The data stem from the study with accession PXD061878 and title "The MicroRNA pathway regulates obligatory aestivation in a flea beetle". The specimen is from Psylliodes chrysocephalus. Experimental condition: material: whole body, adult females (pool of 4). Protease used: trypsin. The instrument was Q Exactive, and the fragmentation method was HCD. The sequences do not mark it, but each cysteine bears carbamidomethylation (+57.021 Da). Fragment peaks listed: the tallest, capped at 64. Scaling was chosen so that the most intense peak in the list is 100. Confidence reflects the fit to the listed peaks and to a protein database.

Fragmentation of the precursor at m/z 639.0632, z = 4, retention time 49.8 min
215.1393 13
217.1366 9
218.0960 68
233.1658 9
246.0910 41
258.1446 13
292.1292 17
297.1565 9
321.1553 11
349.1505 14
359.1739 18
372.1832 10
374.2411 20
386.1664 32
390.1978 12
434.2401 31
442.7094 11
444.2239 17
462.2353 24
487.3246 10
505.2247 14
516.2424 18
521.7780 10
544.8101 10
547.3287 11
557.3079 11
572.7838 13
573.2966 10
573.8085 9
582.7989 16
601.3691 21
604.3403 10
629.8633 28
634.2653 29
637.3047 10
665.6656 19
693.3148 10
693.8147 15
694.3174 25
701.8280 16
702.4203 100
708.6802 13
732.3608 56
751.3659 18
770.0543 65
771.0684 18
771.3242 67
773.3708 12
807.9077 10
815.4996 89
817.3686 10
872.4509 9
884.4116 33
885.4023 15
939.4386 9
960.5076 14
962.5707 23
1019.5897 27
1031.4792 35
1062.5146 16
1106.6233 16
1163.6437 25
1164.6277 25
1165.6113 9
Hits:
1. NMLAEHDKLVEEIFIHEDQDK (near certain, 99%)
Precursor mass error: +0.8 ppm | Organism: Psylliodes chrysocephalus | Observed mass: 2552.224 Da
Interpreted peaks:
m/z 390.20: y3
m/z 505.22: y4
m/z 634.27: y5
m/z 771.32: y6
m/z 386.17: y6++
m/z 884.41: y7
m/z 442.71: y7++
m/z 1031.48: y8
m/z 516.24: y8++
m/z 572.78: y9++
m/z 637.30: y10++
m/z 701.83: y11++
m/z 751.37: y12++
m/z 807.91: y13++
m/z 665.67: y16+++
m/z 1062.51: y17++
m/z 708.68: y17+++
m/z 732.36: y18+++
m/z 770.05: y19+++
m/z 246.09: b2
m/z 359.17: b3
m/z 939.44: b8
m/z 372.18: y3-H2O
m/z 693.31: y11-NH3++
m/z 218.10: a2
m/z 374.24: int. IFI
m/z 693.81: y11-NH3++ isotope
m/z 694.32: y11-NH3++ 2nd isotope